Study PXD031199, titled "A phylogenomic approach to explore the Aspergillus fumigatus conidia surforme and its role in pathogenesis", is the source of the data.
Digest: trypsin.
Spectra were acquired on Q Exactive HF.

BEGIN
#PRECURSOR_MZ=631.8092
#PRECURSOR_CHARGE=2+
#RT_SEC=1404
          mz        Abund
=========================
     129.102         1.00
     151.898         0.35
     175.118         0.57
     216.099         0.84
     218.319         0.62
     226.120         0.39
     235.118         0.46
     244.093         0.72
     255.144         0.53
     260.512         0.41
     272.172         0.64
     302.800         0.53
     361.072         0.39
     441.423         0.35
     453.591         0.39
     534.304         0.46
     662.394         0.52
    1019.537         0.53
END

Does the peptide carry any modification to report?
The answer is no.

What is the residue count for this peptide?
The peptide has 11 residues.

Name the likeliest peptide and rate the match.
NEANGDKYVPR (99%)

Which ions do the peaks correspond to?
175.118 is y(1); 216.099 is a(2); 244.093 is b(2); 255.144 is y(2)-NH3; 272.172 is y(2); 534.304 is y(4); 662.394 is y(5); 1019.537 is y(9)